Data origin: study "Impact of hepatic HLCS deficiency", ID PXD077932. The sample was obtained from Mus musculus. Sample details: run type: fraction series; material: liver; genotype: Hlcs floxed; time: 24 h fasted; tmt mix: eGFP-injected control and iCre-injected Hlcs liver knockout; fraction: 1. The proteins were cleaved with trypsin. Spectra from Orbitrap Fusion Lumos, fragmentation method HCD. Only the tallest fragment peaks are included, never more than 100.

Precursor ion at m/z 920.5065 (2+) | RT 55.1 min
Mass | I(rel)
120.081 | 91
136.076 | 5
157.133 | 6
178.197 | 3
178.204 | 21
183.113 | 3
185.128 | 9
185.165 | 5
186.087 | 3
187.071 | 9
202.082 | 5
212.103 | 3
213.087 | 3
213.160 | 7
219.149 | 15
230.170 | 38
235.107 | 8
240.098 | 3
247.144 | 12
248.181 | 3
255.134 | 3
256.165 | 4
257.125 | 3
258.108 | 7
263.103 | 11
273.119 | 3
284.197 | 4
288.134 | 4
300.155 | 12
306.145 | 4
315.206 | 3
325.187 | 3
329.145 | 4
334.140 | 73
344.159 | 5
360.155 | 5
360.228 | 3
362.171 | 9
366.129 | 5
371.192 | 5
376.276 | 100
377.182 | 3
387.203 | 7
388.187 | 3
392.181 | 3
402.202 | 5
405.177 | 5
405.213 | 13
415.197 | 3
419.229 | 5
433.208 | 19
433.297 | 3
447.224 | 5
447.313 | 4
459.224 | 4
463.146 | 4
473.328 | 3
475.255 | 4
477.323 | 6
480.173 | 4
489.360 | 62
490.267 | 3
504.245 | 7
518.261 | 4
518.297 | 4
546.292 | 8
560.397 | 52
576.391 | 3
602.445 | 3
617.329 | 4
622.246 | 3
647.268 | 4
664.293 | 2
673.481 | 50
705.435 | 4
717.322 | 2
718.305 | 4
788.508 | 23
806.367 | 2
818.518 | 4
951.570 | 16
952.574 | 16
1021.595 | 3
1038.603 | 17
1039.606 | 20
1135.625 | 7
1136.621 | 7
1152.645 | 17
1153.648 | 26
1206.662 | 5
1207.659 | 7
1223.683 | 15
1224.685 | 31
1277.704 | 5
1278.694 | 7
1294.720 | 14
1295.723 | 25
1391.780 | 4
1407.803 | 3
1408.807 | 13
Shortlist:
1. ADFVLAANSYDLAIK[+229.1629], very high, 99%
Monoisotopic mass: 1838.9981 Da | Intensity explained: 75% | Cleavages seen: 13 of 14 | Protein match: Peptidyl-prolyl cis-trans isomerase FKBP8 (Fkbp8, O35465) | Organism: Mus musculus | Precursor neutral mass: 1838.998 Da | Order not fixed by the main ion series: A1-D2
Peaks accounted for:
* 376.276 = y1+
* 120.081 = F immonium
* 334.140 = b3+
* 489.360 = y2+
* 560.397 = y3+
* 673.481 = y4+
* 230.170 = whole tag
* 788.508 = y5+
* 1039.606 = y7+ 13C
* 433.208 = b4+
* 1038.603 = y7+
* 1152.645 = y8+
* 952.574 = y6+ 13C
* 951.570 = y6+
* 219.149 = internal FV-CO
* 1223.683 = y9+
* 1294.720 = y10+
* 405.213 = a4+
* 247.144 = internal FV
* 300.155 = internal DLA
* 263.103 = internal DF
* 362.171 = internal DFV
* 185.128 = internal LA
* 187.071 = b2+
* 546.292 = b5+
* 235.107 = internal DF-CO
* 213.160 = internal VL
* 1136.621 = y8-NH3+ 13C
* 1135.625 = y8-NH3+
* 1207.659 = y9-NH3+ 13C
* 157.133 = internal LA-CO
* 185.165 = internal VL-CO
* 136.076 = Y immonium
* 1206.662 = y9-NH3+
* 366.129 = internal SYD
* 202.082 = internal NS
* 344.159 = internal AANS
* 1277.704 = y10-NH3+
* 284.197 = internal VLA
* 475.255 = internal DFVL
* 518.297 = a5+
* 480.173 = internal NSYD
* 617.329 = b6+
* 306.145 = a3+
* 256.165 = internal LAA
* 392.181 = internal YDL
* 1407.803 = y11+
* 360.228 = internal FVL
* 186.087 = internal AN
* 257.125 = internal AAN
* 273.119 = internal ANS
* 415.197 = b4-H2O+